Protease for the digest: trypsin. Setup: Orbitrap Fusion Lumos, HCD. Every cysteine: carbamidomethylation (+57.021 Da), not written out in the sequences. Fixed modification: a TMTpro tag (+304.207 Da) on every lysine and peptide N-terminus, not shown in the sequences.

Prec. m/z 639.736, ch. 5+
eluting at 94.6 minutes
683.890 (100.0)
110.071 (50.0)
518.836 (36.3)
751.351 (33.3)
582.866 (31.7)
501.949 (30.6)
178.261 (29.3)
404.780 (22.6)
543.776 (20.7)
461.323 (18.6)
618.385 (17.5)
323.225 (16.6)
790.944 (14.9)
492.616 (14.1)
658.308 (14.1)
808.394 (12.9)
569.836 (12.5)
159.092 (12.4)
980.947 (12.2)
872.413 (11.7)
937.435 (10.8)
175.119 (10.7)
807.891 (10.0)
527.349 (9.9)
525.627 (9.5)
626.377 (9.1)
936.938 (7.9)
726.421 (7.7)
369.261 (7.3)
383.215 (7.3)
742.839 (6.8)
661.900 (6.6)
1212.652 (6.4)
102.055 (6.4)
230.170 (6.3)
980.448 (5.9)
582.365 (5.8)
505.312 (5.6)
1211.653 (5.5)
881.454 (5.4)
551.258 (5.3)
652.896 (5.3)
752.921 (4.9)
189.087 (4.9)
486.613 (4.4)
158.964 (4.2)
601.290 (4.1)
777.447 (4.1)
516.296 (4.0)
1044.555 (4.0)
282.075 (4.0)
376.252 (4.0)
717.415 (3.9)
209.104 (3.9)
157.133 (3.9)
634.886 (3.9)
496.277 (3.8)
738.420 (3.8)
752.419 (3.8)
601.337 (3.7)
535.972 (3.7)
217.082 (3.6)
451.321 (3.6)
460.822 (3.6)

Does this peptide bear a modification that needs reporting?
Modifications to report: none.

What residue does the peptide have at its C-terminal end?
Arginine, symbol R.

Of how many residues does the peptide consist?
The peptide is 22 residues long.

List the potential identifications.
1. KALDQASEEIWNDFREAAEAHR [secure, 99%]

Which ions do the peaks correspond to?
immonium E = 102.06, immonium H = 110.07, immonium W = 159.09, y1 = 175.12, int. SE-CO = 189.09, int. AH = 209.10, int. SE = 217.08, b1^2 = 369.26, y3 = 383.22, b2^2 = 404.78, b3^2 = 461.32, b4^2 = 518.84, y9^2 = 543.78, b5^2 = 582.87, y10^2 = 601.29, b6^2 = 618.39, b7-H2O^2 = 652.90, y11^2 = 658.31, b7^2 = 661.90, b8-H2O^2 = 717.42, b8^2 = 726.42, y12-NH3^2 = 742.84, y12^2 = 751.35, b9^2 = 790.94, y13^2 = 807.89, y13^2 13C = 808.39, y14^2 = 872.41, y15^2 = 936.94, y15^2 13C = 937.44, y16^2 = 980.45, y16^2 13C = 980.95

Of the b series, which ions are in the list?
b1, b2, b3, b4, b5, b6, b7, b8 and b9.

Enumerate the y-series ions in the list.
y1, y3, y9, y10, y11, y12, y13, y14, y15 and y16.

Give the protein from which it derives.
Methionine aminopeptidase 2 (Metap2, O08663), residues 156 to 177.